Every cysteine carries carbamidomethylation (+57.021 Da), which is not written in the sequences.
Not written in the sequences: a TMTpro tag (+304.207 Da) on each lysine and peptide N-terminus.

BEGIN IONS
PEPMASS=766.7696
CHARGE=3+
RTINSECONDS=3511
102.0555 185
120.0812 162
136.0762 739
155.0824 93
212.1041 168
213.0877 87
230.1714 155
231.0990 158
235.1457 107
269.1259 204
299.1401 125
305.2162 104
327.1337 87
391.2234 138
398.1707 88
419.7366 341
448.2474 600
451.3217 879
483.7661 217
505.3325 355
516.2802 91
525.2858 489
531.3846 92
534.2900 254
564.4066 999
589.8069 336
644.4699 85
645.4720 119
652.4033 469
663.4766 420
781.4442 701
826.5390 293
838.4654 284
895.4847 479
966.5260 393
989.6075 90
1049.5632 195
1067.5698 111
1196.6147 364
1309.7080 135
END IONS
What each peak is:
451.3217: y1
564.4066: y2
663.4766: y3
826.5390: y4
989.6075: y5
505.3325: b2
652.4033: b3
781.4442: b4
838.4654: b5
895.4847: b6
966.5260: b7
1067.5698: b8
1196.6147: b9
1309.7080: b10
1049.5632: b8-H2O
213.0877: int. TE-H2O
231.0990: int. TE
299.1401: int. YY-CO
327.1337: int. YY
102.0555: Imm-E
120.0812: Imm-F
136.0762: Imm-Y
305.2162: intact tag
Candidates, best first:
1) SIFEGGATELYYVLK 0.99
PTMs: only the fixed ones
Protein: LIM domain-binding protein 1 (Ldb1, P70662)
Neutral mass: 2297.287 Da
Stretches of unproven order: S1-I2

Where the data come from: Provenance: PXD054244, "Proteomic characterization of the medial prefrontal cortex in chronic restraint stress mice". Sample: Mus musculus. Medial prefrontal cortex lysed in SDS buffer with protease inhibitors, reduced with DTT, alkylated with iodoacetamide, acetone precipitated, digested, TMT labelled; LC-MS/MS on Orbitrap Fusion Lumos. The sample: material: medial prefrontal cortex. Cleavage enzyme: trypsin. Data acquired on Orbitrap Fusion Lumos.